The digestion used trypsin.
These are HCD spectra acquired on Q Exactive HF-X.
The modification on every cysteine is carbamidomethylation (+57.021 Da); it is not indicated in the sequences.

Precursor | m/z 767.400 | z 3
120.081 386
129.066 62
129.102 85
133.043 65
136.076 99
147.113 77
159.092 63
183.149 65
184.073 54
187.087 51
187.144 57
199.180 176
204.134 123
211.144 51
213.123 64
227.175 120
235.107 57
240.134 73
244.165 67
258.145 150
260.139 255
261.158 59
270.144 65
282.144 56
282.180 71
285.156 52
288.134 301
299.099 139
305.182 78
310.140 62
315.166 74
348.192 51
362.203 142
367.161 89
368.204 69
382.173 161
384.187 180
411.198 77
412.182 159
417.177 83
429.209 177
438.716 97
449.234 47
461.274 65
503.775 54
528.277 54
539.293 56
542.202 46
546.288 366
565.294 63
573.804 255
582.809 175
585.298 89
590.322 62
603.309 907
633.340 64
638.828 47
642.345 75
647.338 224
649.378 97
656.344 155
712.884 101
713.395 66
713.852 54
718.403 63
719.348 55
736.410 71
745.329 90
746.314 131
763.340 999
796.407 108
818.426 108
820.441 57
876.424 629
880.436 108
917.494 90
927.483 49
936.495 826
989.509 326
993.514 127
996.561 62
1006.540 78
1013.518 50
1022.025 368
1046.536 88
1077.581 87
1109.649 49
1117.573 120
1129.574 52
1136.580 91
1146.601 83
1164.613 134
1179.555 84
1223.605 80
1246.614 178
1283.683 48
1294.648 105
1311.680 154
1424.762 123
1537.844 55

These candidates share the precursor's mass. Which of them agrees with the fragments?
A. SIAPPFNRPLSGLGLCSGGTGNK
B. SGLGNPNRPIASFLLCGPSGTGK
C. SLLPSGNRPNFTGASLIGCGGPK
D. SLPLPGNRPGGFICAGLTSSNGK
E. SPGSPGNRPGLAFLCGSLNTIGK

Option B. Series b and y, matched ions: 2 for A, 33 for B, 4 for C, 2 for D and 3 for E.

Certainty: 99%
Peak identities: 120.081: imm F, 129.102: y1-H2O, 133.043: imm C(cam), 147.113: y1, 183.149: internal-PI-CO, 199.180: internal-LL-CO, 204.134: y2, 211.144: internal-PI, 227.175: internal-LL, 235.107: internal-SF, 240.134: b3-H2O, 258.145: b3, 261.158: internal-FL, 282.180: internal-PIA, 285.156: internal-LGN, 305.182: y3, 315.166: b4, 348.192: internal-SFL, 362.203: y4, 368.204: internal-PNR, 382.173: y8++, 411.198: b5-H2O, 412.182: b5-NH3, 429.209: b5, 438.716: y9++, 449.234: y5, 461.274: internal-SFLL, 503.775: b10++, 528.277: y6-H2O, 539.293: b11++, 546.288: y6, 573.804: b12-H2O++, 582.809: b12++, 585.298: y7-H2O, 603.309: y7, 647.338: b13-H2O++, 649.378: internal-PNRPIA, 656.344: b13++, 712.884: b14++, 745.329: y8-H2O, 746.314: y8-NH3, 763.340: y8, 796.407: b8, 876.424: y9, 927.483: y18-H2O++, 936.495: y18++, 989.509: y10, 993.514: y19++, 1006.540: b10, 1013.518: y20-NH3++, 1022.025: y20++, 1077.581: b11, 1136.580: y11, 1146.601: b12-H2O, 1164.613: b12, 1223.605: y12, 1283.683: a13, 1294.648: y13, 1311.680: b13, 1424.762: b14, 1537.844: b15